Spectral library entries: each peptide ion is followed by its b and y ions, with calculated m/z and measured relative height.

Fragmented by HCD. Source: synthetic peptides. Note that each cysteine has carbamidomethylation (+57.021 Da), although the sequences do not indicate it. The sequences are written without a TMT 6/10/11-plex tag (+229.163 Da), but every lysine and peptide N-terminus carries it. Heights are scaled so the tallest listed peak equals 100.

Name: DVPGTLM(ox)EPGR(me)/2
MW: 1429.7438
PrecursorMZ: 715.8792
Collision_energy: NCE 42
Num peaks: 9
189.135 19 y(1)
343.209 51 y(3)
345.197 100 b(1)
444.266 37 b(2)
472.251 4 y(4)
541.318 2 b(3)
598.340 4 b(4)
699.387 11 b(5)
812.472 6 b(6)

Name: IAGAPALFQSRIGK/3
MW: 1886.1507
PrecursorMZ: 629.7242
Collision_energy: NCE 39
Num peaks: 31
273.694 2 y(3)(2+)
343.254 51 b(1)
351.745 2 y(4)(2+)
376.276 15 y(1)
395.261 5 y(5)(2+)
414.291 26 b(2)
433.297 44 y(2)
459.290 4 y(6)(2+)
471.313 22 b(3)
532.824 5 y(7)(2+)
542.350 57 b(4)
546.381 36 y(3)
589.366 5 y(8)(2+)
624.885 2 y(9)(2+)
639.403 2 b(5)
671.396 13 b(11)(2+)
673.411 69 y(10)(2+)
708.930 11 y(11)(2+)
710.440 46 b(6)
737.441 39 y(12)(2+)
772.959 100 y(13)(2+)
789.514 2 y(5)
823.524 32 b(7)
917.573 4 y(6)
970.592 8 b(8)
1064.641 7 y(7)
1098.651 2 b(9)
1177.725 3 y(8)
1248.763 3 y(9)
1345.815 15 y(10)
1544.911 3 y(13)

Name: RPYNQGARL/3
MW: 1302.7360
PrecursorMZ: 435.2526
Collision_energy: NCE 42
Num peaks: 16
132.102 9 y(1)
193.639 25 b(1)(2+)
288.203 14 y(2)
359.240 17 y(3)
380.719 40 b(4)(2+)
386.271 19 b(1)
416.262 49 y(4)
444.748 50 b(5)(2+)
473.259 100 b(6)(2+)
508.777 46 b(7)(2+)
544.320 37 y(5)
646.387 14 b(3)
658.363 31 y(6)
760.430 14 b(4)
821.426 12 y(7)
918.479 53 y(8)

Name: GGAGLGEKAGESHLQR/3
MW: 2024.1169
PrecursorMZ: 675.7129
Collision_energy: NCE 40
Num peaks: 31
175.119 100 y(1)
287.192 13 b(1)
303.178 12 y(2)
344.213 11 b(2)
415.250 12 b(3)
416.262 10 y(3)
472.272 25 b(4)
553.320 11 y(4)
564.843 19 b(8)(2+)
585.356 17 b(5)
600.361 16 b(9)(2+)
627.859 15 y(9)(2+)
628.872 12 b(10)(2+)
640.353 33 y(5)
642.377 10 b(6)
692.381 5 y(10)(2+)
693.393 44 b(11)(2+)
720.891 10 y(11)(2+)
736.909 49 b(12)(2+)
769.395 8 y(6)
771.420 25 b(7)
777.433 4 y(12)(2+)
805.439 22 b(13)(2+)
805.944 26 y(13)(2+)
826.417 23 y(7)
841.463 5 y(14)(2+)
861.981 4 b(14)(2+)
869.974 8 y(15)(2+)
897.454 28 y(8)
926.010 29 b(15)(2+)
1440.776 6 y(11)